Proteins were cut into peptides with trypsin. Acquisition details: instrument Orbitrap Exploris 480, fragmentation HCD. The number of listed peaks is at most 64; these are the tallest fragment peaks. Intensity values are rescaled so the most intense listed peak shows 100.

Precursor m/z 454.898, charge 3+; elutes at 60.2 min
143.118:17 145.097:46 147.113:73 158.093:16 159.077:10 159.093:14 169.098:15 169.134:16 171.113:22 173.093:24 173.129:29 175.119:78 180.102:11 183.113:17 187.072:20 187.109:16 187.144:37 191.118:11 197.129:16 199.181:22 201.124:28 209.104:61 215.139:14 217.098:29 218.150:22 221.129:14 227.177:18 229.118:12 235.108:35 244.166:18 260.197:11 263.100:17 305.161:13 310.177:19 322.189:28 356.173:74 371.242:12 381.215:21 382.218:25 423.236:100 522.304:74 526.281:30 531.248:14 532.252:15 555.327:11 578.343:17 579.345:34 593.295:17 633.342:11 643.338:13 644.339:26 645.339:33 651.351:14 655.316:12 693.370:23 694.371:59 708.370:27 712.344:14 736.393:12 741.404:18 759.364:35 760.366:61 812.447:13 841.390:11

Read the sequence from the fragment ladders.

The precursor, m/z 454.898 with charge state 3+, has neutral mass 1361.672 Da.

y series, read from the C-terminus, starting from water plus a proton (19.018):
y1 175.119: +156.101 = R
y2 322.189: +147.070 = F
y3 423.236: +101.047 = T
y4 522.304: +99.068 = V
y5 651.351: +129.047 = E
y6 708.370: +57.019 = G
Last y ion to whole peptide (MH+): 654.31 = an unassigned stretch

b series, read from the N-terminus, beginning at a proton (1.007):
b2 209.104: +208.097 = a gap (could be A + H, in either order)
b3 356.173: +147.069 = F
b5 526.281: +170.108 = a gap (could be A + V, or G + L/I, in either order)
b6 655.316: +129.035 = E
b7 712.344: +57.028 = G
b8 841.390: +129.046 = E

Together the steps give [208.097 Da]F[170.108 Da]EGEVTFR, with each open stretch written as its mass.

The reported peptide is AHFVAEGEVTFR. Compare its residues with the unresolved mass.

AH accounts for the 208.097 gap (calc. 208.096).
VA accounts for the 170.108 gap (calc. 170.106).
Its calculated mass is 1361.673 Da, and the precursor gives 1361.672.

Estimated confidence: high, 99%
Peak assignments: 158.093 -> y1-NH3, 175.119 -> y1, 209.104 -> b2, 305.161 -> y2-NH3, 322.189 -> y2, 356.173 -> b3, 423.236 -> y3, 522.304 -> y4, 526.281 -> b5, 633.342 -> y5-H2O, 651.351 -> y5, 655.316 -> b6, 708.370 -> y6, 712.344 -> b7, 841.390 -> b8